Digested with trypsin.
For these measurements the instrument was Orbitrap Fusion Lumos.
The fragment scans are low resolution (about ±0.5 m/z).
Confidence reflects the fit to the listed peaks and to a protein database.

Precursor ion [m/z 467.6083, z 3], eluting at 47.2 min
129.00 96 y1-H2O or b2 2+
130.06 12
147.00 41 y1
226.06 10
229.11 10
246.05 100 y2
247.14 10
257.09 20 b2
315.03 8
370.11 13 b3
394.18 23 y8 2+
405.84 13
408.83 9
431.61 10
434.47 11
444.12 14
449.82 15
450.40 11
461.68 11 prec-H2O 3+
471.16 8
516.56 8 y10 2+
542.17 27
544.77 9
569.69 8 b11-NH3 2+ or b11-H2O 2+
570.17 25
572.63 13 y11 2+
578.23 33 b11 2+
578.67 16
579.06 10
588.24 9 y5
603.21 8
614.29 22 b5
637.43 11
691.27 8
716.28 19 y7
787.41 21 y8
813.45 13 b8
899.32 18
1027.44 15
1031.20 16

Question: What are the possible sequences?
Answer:
1. KKLEDAGAKVDVK (prob. 0.99)

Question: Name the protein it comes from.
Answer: Large ribosomal subunit protein bL12 (rplL, Q0K605), residues 112 to 124.

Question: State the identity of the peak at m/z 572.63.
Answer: The identity of the m/z 572.63 peak is y11 2+: the last 11 residues (LEDAGAKVDVK), charge 2+.

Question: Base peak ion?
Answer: It is y2 at m/z 246.05: the last 2 residues (VK), charge 1+.

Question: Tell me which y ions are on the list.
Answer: y1, y2, y5, y7, y8, y10 and y11.